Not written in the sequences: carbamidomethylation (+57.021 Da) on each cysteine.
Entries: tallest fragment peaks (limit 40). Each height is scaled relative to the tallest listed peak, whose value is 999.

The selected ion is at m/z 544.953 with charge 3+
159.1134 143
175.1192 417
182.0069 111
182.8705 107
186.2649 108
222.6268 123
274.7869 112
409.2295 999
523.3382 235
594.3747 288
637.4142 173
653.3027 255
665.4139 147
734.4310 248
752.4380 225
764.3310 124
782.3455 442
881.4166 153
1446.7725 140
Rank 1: RIPVGAASVEEDPHR
Conf.: 99%
Not ruled out: none close
Mods: none
Chemical formula: C69H113N23O23
Calculated monoisotopic mass: 1631.8380 Da
Bonds covered: 8 of 14
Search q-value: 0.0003
Order taken from the database: R1-G5, E11-D12, P13-H14
Interpreted peaks:
y1 +R 175.1192
y3 +PH 409.2295
y5 +ED 653.3027
y6 +E 782.3455
y7 +V 881.4166
b5 523.3382
b6 +A 594.3747
b7 +A 665.4139
b8 +S 752.4380
y6-H2O 764.3310
b8-H2O 734.4310
a7 637.4142

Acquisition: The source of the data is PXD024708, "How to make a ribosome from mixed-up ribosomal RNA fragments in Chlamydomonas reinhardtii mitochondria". The origin of the sample is Chlamydomonas reinhardtii. The study characterises the mitochondrial ribosome of the green alga Chlamydomonas reinhardtii by biochemistry, cryo-EM, cryo-ET and amiRNA knockdowns. Mitoribosomes were isolated from purified mitochondria by sucrose density gradients, and gradient fractions were analysed by nanoLC-MS/MS to identify their protein composition. Only one run is deposited here. Enzyme used for proteolysis: trypsin. Analysis was carried out on Q Exactive.